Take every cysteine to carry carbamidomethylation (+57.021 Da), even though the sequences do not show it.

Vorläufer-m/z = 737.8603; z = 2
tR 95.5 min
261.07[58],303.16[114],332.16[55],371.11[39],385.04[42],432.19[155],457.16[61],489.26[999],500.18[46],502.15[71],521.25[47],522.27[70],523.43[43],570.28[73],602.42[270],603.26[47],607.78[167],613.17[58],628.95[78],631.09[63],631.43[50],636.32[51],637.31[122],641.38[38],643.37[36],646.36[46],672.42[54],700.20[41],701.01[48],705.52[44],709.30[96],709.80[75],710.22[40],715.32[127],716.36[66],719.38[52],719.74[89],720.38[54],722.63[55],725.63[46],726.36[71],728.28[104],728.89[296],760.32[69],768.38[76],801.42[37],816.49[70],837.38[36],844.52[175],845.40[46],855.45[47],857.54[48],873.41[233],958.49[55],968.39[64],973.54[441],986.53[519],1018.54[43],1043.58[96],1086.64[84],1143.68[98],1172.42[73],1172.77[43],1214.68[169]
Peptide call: MEAGLEELLGEQR
Probability: 99%
Also possible: n/a
PTMs: none | Elemental formula: C61H103N17O23S | Theoretical neutral mass: 1473.7133 Da | Precursor error: -4.9 ppm | Residues the ladder does not order: Q12-R13
Annotated peaks:
| m/z | ion |
|---|---|
| 489.26 | y4 |
| 986.53 | b9 |
| 973.54 | y8 |
| 728.89 | prec-H2O++ |
| 602.42 | y5 |
| 873.41 | b8 |
| 844.52 | y7 |
| 1214.68 | y11 |
| 607.78 | y11++ |
| 432.19 | y3 |
| 715.32 | y6 |
| 303.16 | y2 |
| 1143.68 | y10 |
| 1043.58 | b10 |
| 1086.64 | y9 |
| 502.15 | b5 |
| 760.32 | b7 |
| 716.36 | y6 13C |
| 261.07 | b2 |
| 332.16 | b3 |
| 958.49 | a9 |
| 672.42 | y12++ |
| 631.43 | b6 |
| 603.26 | y5 13C |
| 855.45 | b8-H2O |
| 371.11 | b4-H2O |

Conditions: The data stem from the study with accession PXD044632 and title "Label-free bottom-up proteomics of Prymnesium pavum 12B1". This one is from Prymnesium parvum. Sample details: strain: 12B1; material: lyophilized cell pellet; extract: tryptic peptides (urea/SDS lysate). Digest: trypsin. Acquisition details: instrument Orbitrap Fusion, fragmentation CID. The fragment scans are low resolution (about ±0.5 m/z).